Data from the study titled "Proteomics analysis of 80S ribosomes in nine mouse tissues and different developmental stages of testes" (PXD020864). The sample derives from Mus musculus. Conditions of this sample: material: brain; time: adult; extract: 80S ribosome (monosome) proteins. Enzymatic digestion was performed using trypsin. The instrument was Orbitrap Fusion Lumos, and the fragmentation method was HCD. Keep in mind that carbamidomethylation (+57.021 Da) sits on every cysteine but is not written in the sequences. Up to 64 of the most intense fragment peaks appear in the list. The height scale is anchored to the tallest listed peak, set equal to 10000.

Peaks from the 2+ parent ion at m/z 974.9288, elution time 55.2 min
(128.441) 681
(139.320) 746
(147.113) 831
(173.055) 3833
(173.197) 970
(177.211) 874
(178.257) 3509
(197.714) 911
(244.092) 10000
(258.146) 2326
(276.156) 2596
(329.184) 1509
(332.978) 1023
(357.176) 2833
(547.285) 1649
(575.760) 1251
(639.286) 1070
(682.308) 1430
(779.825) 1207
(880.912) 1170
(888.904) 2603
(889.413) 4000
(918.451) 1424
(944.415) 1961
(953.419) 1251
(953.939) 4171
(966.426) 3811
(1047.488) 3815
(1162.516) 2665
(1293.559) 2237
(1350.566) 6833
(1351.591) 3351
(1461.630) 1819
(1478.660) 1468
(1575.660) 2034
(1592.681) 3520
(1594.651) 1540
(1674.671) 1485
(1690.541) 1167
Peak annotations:
147.113: y1 +K
276.156: y2 +E
547.285: y4 +RD
918.451: y7 +ELE
1047.488: y8 +E
1162.516: y9 +D
1293.559: y10 +M
1592.681: y13 +NQG
888.904: y15++ +AI
173.055: b1 +[Carbamyl]-E
244.092: b2 +A
357.176: b3 +I
258.146: y2-H2O
1575.660: y13-NH3
329.184: a3
889.413: y15++ iso1
Peptide: [Carbamyl]-EAINQGMDEELERDEK (fairly confident, 90%)
Chemical formula: C77H125N23O34S | Calculated mass: 1947.8480 Da | Protein: Pyruvate dehydrogenase E1 component subunit beta, mitochondrial (Pdhb, Q9D051) | Position in protein: 37-52